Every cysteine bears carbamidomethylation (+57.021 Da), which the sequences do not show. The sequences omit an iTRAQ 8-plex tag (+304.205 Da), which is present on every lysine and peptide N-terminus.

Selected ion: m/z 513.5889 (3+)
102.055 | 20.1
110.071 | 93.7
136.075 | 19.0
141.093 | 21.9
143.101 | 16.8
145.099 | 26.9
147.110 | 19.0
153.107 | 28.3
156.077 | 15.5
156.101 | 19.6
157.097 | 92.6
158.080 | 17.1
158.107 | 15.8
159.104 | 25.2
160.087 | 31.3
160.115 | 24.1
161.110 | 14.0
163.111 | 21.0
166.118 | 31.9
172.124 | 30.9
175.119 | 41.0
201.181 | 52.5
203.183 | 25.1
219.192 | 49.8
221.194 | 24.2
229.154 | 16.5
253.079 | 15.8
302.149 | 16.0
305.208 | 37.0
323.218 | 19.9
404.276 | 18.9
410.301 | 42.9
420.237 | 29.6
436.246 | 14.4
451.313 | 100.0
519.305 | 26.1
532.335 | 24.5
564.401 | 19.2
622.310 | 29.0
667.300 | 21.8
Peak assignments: none
Call: none found

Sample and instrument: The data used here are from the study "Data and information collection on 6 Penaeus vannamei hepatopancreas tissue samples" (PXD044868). The sample analysed here came from Penaeus vannamei. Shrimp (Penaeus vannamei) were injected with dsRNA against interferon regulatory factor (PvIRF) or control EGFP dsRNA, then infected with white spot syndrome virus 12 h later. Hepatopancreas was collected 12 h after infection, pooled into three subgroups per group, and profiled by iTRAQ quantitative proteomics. Sample conditions: material: hepatopancreas; treatment: white spot syndrome virus infection; time: 12 h post infection. Digestion enzyme: trypsin. Spectra were acquired on Q Exactive HF.